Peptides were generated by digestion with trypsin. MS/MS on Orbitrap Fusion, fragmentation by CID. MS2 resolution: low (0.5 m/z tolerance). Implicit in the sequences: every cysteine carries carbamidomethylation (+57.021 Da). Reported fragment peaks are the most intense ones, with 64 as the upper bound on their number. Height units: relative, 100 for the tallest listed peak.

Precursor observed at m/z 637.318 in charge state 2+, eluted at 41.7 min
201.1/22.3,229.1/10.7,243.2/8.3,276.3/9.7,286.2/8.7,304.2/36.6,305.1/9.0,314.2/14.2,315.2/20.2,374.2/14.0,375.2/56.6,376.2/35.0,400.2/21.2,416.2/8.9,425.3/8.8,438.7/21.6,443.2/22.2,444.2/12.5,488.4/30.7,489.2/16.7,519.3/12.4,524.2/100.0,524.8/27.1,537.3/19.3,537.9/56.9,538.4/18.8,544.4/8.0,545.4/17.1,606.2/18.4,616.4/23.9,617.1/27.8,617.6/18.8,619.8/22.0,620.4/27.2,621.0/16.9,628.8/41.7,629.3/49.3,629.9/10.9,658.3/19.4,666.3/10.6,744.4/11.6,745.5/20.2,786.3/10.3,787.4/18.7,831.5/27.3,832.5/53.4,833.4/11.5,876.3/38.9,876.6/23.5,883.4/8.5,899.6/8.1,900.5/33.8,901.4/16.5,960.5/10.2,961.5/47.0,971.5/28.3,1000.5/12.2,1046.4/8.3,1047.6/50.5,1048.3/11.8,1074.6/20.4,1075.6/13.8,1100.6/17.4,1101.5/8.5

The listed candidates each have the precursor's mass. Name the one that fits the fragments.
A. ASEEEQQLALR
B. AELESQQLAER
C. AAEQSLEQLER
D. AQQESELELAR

AELESQQLAER, labeled B.

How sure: confident
Annotation:
201.1 → b2+
286.2 → a3+ or y2-H2O+
304.2 → y2+
314.2 → b3+
375.2 → y3+
425.3 → b4-H2O+
443.2 → b4+
488.4 → y4+
616.4 → y5+
629.3 → precursor-NH3++
658.3 → b6+
744.4 → y6+
786.3 → b7+
831.5 → y7+
899.6 → b8+
960.5 → y8+